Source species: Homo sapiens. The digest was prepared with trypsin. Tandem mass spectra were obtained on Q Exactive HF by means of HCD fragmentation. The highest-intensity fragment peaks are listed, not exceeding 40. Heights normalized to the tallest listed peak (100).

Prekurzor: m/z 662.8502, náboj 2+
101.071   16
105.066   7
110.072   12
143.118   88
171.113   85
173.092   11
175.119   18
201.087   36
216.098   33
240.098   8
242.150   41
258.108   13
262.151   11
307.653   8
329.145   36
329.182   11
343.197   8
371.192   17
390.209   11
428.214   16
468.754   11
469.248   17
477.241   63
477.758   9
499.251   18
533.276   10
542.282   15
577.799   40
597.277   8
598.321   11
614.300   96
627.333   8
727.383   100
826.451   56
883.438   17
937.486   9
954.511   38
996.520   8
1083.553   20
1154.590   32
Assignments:
y1: 175.119
y2: 262.151
y3: 390.209
y4: 477.241
y5: 614.300
y6: 727.383
y7: 826.451
y8: 954.511
y8++: 477.758
y9: 1083.553
y9++: 542.282
y10: 1154.590
y10++: 577.799
y11++: 627.333
b2: 171.113
b3: 242.150
b4: 371.192
b5: 499.251
b6: 598.321
y5-NH3: 597.277
y8-NH3: 937.486
y8-H2O++: 468.754
y8-NH3++: 469.248
y9-H2O++: 533.276
a2: 143.118
a4: 343.197
int(AE-CO): 173.092
int(AE): 201.087
int(SQ): 216.098
int(EQ-H2O): 240.098
int(EQ): 258.108
int(AEQ): 329.145
int(VAEQ): 428.214
Q immonium: 101.071
H immonium: 110.072
Rank 1: AVAEQVLHSQSR
ID confidence: 99%
Modified residues: none; Chemical formula: C55H93N19O19; Monoisotopic mass: 1323.6895 Da; Mass error: -2.8 ppm; Intensity explained: 95%; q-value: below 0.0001; Residues the ladder does not order: none